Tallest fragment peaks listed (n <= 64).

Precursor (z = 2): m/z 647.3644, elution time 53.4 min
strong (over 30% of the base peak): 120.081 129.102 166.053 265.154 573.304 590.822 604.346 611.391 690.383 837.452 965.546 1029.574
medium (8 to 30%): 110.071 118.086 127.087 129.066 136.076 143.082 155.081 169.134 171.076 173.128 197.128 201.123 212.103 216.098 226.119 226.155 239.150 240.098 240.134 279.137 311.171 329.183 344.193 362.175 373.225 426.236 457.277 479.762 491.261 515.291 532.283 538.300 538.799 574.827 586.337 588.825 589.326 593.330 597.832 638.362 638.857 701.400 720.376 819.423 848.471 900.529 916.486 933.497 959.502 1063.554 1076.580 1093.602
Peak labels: 690.383 is y6+, 837.452 is y7+, 265.154 is y2+, 604.346 is b5+, 120.081 is immonium F, 965.546 is y8+, 590.822 is y10++, 573.304 is int. PKAEF, 1029.574 is b9+, 173.128 is a2+, 201.123 is b2+, 226.155 is int. PK, 538.799 is y9-NH3++, 311.171 is b3-H2O+, 515.291 is b9++, 538.300 is y9-H2O++, 216.098 is int. SQ, 457.277 is b4+, 586.337 is b5-H2O+, 638.857 is parent-NH3++, 638.362 is parent-H2O++, 701.400 is b6+, 426.236 is int. PKAE, 491.261 is int. SQKF, 593.330 is y5+, 344.193 is int. SQK, 589.326 is b10++ isotope, 1076.580 is y9-NH3+, 329.183 is b3+, 118.086 is y1+, 373.225 is int. KFP, 1093.602 is y9+, 900.529 is b8+, 588.825 is b10++
Best candidate: LSQKFPKAEFV (very high, 99%)
Chemical formula: C62H96N14O16
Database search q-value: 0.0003
From protein: Albumin (ALB, P02769)
Organism: Bos taurus

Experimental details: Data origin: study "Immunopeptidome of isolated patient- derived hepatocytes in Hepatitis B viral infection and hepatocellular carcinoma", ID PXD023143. This sample is of Homo sapiens origin. Sample details: extract: HLA-I bound peptides (immunoprecipitation). The peptides under study were measured in the absence of a protease digestion step. Run on Orbitrap Fusion Lumos, fragmented with HCD.